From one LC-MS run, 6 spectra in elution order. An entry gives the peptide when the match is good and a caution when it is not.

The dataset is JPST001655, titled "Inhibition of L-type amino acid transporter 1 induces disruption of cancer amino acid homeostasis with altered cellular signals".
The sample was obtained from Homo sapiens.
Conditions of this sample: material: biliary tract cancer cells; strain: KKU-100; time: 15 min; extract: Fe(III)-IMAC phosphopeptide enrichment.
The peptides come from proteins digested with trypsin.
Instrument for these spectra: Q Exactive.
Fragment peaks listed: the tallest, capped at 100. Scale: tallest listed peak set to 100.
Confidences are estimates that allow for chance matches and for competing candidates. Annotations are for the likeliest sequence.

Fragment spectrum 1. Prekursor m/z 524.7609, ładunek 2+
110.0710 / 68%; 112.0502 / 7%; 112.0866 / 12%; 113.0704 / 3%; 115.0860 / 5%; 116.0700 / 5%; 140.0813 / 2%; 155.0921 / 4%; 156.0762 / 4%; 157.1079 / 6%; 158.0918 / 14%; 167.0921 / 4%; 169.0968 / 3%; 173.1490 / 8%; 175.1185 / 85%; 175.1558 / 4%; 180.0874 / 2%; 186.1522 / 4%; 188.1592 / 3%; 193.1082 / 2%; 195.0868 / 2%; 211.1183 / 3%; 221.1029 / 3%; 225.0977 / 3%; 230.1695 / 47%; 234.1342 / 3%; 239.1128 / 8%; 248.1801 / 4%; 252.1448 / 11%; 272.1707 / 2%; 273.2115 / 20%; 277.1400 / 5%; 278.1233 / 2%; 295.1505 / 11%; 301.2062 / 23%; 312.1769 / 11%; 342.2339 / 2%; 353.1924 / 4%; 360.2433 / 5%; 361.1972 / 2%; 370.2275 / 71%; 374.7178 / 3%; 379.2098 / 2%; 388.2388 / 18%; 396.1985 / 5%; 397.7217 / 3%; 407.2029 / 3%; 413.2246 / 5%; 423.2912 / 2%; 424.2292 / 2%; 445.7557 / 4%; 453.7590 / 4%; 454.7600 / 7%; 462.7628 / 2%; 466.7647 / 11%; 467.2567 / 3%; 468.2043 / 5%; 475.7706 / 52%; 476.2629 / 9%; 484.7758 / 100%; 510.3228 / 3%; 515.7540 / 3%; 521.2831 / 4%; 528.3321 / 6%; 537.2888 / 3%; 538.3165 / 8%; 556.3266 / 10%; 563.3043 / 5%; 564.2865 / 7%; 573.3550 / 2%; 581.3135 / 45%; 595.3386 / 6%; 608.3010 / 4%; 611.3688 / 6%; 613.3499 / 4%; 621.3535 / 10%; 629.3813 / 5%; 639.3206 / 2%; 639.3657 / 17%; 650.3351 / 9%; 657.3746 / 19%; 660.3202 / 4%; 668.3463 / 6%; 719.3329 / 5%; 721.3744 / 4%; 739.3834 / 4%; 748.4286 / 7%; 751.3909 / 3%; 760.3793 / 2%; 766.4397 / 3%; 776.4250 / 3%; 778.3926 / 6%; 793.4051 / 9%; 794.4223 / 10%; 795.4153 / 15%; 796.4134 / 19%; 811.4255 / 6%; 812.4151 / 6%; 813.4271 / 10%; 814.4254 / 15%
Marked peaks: y1 (175.1185), y2 (312.1769), y3 (413.2246), y5 (581.3135), b1 (301.2062), b2 (468.2043), y1-H2O (157.1079), y1-NH3 (158.0918), y2-NH3 (295.1505), y3-NH3 (396.1985), y5-H2O (563.3043), y5-NH3 (564.2865), y6-H3PO4 (650.3351), b2-H3PO4 (370.2275), b4-H3PO4 (538.3165), b5-H3PO4 (639.3657), b5-H2O (719.3329), b6-H3PO4 (776.4250), a1 (273.2115), p-H3PO4 2+ (475.7706), p-H2O 2+ (515.7540), internal-PA (169.0968), internal-TH-CO (211.1183), internal-TH-H2O (221.1029), internal-TH (239.1128), internal-PATH (407.2029), imm. H (110.0710), imm. R-NH3 (112.0866), intact tag (230.1695)
Potential peptides:
#1 (+229.16)-AS(+79.97)PATHR | 0.99
Source protein: Serine/arginine repetitive matrix protein 2 (SRRM2, Q9UQ35)
Species: Homo sapiens

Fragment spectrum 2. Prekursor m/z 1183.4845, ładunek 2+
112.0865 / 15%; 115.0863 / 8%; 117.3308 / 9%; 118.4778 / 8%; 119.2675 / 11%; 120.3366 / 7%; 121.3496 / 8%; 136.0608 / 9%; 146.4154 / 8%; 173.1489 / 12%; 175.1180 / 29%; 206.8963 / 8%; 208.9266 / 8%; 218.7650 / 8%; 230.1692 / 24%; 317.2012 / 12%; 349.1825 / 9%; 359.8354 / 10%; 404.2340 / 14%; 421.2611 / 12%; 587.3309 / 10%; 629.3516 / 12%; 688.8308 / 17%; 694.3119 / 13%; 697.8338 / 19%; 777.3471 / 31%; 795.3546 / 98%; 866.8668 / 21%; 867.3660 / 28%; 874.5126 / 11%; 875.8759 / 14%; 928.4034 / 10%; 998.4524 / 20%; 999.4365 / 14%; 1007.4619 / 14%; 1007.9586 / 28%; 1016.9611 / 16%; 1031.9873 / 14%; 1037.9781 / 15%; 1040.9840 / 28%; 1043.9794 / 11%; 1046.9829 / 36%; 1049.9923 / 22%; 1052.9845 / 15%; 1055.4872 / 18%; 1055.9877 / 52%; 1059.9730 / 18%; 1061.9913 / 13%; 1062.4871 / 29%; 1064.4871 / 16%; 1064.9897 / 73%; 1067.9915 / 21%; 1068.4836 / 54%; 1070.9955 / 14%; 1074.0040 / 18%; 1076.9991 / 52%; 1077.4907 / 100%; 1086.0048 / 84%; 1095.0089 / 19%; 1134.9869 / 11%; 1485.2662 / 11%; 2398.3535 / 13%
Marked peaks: y1 (175.1180), y3 (349.1825), y8 (694.3119), y9 (795.3546), b1 (317.2012), b2 (404.2340), b7 (928.4034), y9-H2O (777.3471), b4-H3PO4 (629.3516), imm. R-NH3 (112.0865), intact tag (230.1692)
Potential peptides:
#1 (+229.16)-SSS(+79.97)RGGSREY(+79.97)DTGGGSSSSR | 0.40
#2 (+229.16)-SSSRGGS(+79.97)REY(+79.97)DTGGGSSSSR | 0.15
#3 (+229.16)-SS(+79.97)SRGGSREY(+79.97)DTGGGSSSSR | 0.10
#4 (+229.16)-SSS(+79.97)RGGSREYDT(+79.97)GGGSSSSR | 0.05
#5 something unlisted | 0.30

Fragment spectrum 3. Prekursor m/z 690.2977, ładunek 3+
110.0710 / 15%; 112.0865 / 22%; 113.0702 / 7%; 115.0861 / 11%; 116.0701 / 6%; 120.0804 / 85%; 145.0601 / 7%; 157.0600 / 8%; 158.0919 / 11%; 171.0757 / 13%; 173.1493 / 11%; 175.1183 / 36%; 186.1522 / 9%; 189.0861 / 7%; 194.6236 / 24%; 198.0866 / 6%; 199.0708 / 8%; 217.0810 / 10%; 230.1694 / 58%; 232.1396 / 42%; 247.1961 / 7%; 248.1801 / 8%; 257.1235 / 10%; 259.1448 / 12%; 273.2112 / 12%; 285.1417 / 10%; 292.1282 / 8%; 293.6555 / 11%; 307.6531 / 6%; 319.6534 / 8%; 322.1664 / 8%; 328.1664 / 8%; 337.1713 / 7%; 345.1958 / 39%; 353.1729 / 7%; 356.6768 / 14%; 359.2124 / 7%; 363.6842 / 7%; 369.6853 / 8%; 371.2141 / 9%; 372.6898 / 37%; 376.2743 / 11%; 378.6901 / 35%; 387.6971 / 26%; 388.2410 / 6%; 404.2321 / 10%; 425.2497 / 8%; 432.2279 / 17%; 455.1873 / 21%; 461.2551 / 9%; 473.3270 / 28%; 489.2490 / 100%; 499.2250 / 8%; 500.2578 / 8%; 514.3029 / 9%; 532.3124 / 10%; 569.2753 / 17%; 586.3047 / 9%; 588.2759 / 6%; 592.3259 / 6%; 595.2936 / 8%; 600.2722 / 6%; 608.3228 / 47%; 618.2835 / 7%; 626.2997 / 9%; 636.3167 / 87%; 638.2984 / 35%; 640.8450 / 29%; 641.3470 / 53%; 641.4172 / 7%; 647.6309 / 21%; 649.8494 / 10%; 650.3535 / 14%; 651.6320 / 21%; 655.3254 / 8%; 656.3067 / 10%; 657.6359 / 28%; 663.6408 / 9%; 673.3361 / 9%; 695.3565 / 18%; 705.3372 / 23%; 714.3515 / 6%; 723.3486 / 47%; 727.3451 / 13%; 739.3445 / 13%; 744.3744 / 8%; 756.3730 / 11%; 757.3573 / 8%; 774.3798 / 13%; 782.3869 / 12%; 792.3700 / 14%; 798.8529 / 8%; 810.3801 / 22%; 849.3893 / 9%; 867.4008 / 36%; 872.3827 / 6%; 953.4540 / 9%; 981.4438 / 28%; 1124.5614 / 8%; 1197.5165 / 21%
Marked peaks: y1 (175.1183), y2 (232.1396), y3 (388.2410), y3 2+ (194.6236), y4 2+ (259.1448), b1 (345.1958), b2 (432.2279), b3 (489.2490), b4 (636.3167), b5 (723.3486), b6 (810.3801), b7 (867.4008), b8 (981.4438), b10 (1197.5165), y1-NH3 (158.0919), y3-NH3 (371.2141), y4-NH3 (500.2578), y5-H3PO4 (586.3047), y5-H3PO4 2+ (293.6555), y6-H3PO4 (673.3361), y6-H3PO4 2+ (337.1713), y7-H3PO4 (774.3798), y7-H3PO4 2+ (387.6971), b5-H2O (705.3372), b6-H2O (792.3700), b7-H2O (849.3893), a2 (404.2321), a3 (461.2551), a4 (608.3228), a5 (695.3565), a6 (782.3869), a8 (953.4540), p-H3PO4 3+ (657.6359), internal-SG (145.0601), internal-TS-H2O (171.0757), internal-TS (189.0861), internal-TD-H2O (199.0708), internal-TD (217.0810), internal-SGF (292.1282), imm. R-NH3 (112.0865), imm. F (120.0804), intact tag (230.1694)
Potential peptides:
#1 (+229.16)-DSGFSSGNTDTSS(+79.97)ERGR | 0.90
#2 (+229.16)-DSGFSSGNTDTS(+79.97)SERGR | 0.05
Source protein: Mitogen-activated protein kinase kinase kinase 20 (MAP3K20, Q9NYL2)
Species: Homo sapiens

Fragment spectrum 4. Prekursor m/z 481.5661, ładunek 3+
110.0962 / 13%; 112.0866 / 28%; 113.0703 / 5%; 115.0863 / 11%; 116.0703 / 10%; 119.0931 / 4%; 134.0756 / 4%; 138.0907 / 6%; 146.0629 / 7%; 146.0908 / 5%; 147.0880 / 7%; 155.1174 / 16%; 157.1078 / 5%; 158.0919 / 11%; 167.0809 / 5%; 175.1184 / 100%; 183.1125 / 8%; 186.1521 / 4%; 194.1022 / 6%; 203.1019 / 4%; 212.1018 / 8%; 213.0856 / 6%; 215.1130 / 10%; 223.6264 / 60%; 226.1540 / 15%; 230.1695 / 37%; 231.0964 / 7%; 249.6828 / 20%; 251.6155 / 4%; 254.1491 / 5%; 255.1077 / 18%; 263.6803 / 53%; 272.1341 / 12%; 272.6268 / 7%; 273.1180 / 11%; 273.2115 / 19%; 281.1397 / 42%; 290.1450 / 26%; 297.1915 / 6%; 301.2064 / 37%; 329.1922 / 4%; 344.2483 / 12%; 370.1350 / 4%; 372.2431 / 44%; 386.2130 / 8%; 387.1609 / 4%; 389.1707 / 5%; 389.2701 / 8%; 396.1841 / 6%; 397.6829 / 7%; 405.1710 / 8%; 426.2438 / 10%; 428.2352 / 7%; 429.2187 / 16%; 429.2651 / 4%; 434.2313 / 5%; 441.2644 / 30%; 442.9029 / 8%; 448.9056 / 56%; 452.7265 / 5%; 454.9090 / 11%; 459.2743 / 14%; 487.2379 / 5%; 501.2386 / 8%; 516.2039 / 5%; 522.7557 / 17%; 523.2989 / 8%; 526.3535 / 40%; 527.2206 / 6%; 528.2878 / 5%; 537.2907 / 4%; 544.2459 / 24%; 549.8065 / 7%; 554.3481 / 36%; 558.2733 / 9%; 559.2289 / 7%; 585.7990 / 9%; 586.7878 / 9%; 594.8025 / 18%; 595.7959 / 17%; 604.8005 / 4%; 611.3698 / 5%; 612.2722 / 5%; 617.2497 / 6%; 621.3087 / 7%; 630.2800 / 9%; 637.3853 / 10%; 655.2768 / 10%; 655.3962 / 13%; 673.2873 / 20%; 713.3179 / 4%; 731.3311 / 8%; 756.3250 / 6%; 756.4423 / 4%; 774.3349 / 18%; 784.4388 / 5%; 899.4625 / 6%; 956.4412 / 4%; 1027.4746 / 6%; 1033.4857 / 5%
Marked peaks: y1 (175.1184), y2 (290.1450), y3 2+ (223.6264), y4 2+ (281.1397), y6 2+ (396.1841), y7 2+ (452.7265), b1 (301.2064), b2 (372.2431), y1-H2O (157.1078), y1-NH3 (158.0919), y2-H2O (272.1341), y2-NH3 (273.1180), y3-H2O (428.2352), y3-NH3 (429.2187), y3-NH3 2+ (215.1130), y4-NH3 (544.2459), y4-NH3 2+ (272.6268), y5-NH3 (673.2873), y6-NH3 (774.3349), y8-H3PO4 2+ (487.2379), y8-H2O 2+ (527.2206), y9-H3PO4 2+ (522.7557), b3-H3PO4 (441.2644), b4-H3PO4 (554.3481), b5-H3PO4 (655.3962), b6-H3PO4 (784.4388), b7-H3PO4 (899.4625), b8-H3PO4 2+ (528.2878), b9-H3PO4 2+ (585.7990), a1 (273.2115), a2 (344.2483), p-H3PO4 3+ (448.9056), internal-TE-CO (203.1019), internal-TE-H2O (213.0856), internal-TE (231.0964), internal-DRD (387.1609), internal-EDRD (516.2039), imm. R-NH3 (112.0866), intact tag (230.1695)
Potential peptides:
#1 (+229.16)-AAS(+79.97)LTEDRDR | 0.99
Source protein: Eukaryotic translation initiation factor 4 gamma 1 (EIF4G1, Q04637)
Species: Homo sapiens

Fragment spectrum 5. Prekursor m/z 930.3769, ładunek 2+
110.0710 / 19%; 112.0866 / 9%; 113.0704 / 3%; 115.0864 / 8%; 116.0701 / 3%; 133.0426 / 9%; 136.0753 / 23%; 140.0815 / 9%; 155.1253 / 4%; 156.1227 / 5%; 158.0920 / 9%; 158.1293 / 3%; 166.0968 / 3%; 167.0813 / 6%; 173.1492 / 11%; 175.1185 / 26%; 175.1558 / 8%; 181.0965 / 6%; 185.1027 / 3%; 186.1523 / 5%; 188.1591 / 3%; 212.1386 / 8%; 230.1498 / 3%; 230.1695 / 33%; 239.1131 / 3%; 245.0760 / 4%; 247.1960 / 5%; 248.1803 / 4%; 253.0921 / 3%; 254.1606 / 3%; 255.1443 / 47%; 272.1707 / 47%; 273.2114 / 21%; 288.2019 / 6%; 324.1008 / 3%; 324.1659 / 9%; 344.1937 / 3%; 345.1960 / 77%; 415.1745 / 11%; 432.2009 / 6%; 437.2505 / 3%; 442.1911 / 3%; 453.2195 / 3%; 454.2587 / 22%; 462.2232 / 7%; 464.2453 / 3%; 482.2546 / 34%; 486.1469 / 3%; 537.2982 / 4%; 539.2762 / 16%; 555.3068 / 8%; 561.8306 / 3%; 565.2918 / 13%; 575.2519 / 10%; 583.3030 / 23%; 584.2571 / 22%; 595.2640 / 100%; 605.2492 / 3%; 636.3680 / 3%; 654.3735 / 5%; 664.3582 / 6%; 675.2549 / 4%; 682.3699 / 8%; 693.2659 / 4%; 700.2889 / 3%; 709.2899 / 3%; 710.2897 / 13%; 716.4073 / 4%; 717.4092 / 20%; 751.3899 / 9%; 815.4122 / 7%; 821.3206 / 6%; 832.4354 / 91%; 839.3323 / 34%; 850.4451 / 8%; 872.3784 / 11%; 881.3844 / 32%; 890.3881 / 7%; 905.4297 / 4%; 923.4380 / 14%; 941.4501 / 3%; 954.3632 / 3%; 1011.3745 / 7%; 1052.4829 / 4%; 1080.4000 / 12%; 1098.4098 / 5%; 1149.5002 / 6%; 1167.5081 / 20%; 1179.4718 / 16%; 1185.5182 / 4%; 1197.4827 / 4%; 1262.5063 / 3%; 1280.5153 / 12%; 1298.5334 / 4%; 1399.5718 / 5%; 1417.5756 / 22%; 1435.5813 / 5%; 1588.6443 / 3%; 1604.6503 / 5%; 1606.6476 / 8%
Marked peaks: y1 (175.1185), y2 (272.1707), y3 (432.2009), y4 (595.2640), y5 (710.2897), y6 (839.3323), y7 (954.3632), y8 (1011.3745), b1 (345.1960), b2 (482.2546), b3 (583.3030), b4 (682.3699), y1-NH3 (158.0920), y2-H2O (254.1606), y2-NH3 (255.1443), y3-NH3 (415.1745), y5-NH3 (693.2659), y6-H2O (821.3206), y9-H3PO4 (1080.4000), y10-H3PO4 (1179.4718), y11-H3PO4 (1280.5153), y12-H3PO4 (1417.5756), y12-H3PO4 2+ (709.2899), b2-H2O (464.2453), b3-H2O (565.2918), b4-H2O (664.3582), b5-H3PO4 (751.3899), b7-H3PO4 (923.4380), b7-H3PO4 2+ (462.2232), b8-H3PO4 (1052.4829), b9-H3PO4 (1167.5081), b9-H3PO4 2+ (584.2571), a2 (454.2587), a3 (555.3068), a4 (654.3735), p-H3PO4 2+ (881.3844), internal-HT (239.1131), internal-DE (245.0760), internal-YC(+57.02) (324.1008), imm. H (110.0710), imm. R-NH3 (112.0866), imm. C(cam) (133.0426), imm. Y (136.0753), intact tag (230.1695)
Potential peptides:
#1 (+229.16)-DHTVS(+79.97)GDEDYC(+57.02)PR | 0.98
Source protein: Tyrosine-protein kinase BAZ1B (BAZ1B, Q9UIG0)
Species: Homo sapiens

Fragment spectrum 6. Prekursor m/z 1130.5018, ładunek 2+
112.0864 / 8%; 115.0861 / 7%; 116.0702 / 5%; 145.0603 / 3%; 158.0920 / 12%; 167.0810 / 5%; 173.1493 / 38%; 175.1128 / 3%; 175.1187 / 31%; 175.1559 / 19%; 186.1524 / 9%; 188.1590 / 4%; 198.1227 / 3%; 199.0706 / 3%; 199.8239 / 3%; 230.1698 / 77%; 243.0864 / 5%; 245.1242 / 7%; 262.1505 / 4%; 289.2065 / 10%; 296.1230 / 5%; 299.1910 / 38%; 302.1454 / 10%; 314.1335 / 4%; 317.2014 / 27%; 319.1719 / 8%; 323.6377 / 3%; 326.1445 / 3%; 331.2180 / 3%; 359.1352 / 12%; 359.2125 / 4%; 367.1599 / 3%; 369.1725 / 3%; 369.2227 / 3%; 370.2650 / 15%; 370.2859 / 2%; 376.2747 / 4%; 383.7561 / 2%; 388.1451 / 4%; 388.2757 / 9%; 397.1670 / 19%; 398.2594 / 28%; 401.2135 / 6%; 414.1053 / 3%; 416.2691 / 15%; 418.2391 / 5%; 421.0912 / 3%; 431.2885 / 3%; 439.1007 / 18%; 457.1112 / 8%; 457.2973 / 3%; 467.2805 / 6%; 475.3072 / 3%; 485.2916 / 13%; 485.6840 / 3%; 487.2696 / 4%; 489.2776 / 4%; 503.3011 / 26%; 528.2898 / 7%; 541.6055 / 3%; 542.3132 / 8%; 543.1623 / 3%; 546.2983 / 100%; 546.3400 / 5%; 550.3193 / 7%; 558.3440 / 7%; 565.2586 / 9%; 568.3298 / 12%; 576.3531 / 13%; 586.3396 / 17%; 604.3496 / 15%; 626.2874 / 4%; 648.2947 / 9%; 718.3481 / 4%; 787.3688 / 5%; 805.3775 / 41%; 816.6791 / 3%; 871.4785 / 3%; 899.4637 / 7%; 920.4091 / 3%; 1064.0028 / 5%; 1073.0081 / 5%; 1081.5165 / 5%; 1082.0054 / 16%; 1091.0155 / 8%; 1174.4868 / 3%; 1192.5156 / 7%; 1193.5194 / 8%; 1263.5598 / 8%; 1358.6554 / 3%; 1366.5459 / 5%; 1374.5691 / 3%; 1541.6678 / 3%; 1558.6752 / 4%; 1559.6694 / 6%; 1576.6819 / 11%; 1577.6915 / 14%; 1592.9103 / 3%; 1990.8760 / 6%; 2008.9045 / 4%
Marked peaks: y1 (175.1187), y2 (262.1505), y3 (319.1719), y4 (418.2391), y5 (489.2776), y6 (546.2983), y8 (718.3481), y9 (805.3775), y10 (920.4091), y13 (1192.5156), y14 (1263.5598), y17 (1576.6819), b1 (317.2014), b2 (416.2691), b3 (503.3011), y1-NH3 (158.0920), y2-NH3 (245.1242), y3-NH3 (302.1454), y4-NH3 (401.2135), y6-H2O (528.2898), y9-H2O (787.3688), y17-H2O (1558.6752), b2-H2O (398.2594), b3-H2O (485.2916), b4-H3PO4 (586.3396), b7-H3PO4 (899.4637), a1 (289.2065), a2 (388.2757), a3 (475.3072), p-H3PO4 2+ (1081.5165), internal-GS (145.0603), internal-PSE-H2O (296.1230), internal-PSE (314.1335), internal-GSQD (388.1451), imm. R-NH3 (112.0864), intact tag (230.1698), y13 isotope (1193.5194), y17-H2O isotope (1559.6694), y17 isotope (1577.6915)
Potential peptides:
#1 (+229.16)-SVST(+79.97)PSEAGSQDSGDGAVGSR | 0.60
#2 (+229.16)-SVSTPS(+79.97)EAGSQDSGDGAVGSR | 0.30
#3 (+229.16)-S(+79.97)VSTPSEAGSQDSGDGAVGSR | 0.05
Source protein: Cytoplasmic dynein 1 intermediate chain 2 (DYNC1I2, Q13409)
Species: Homo sapiens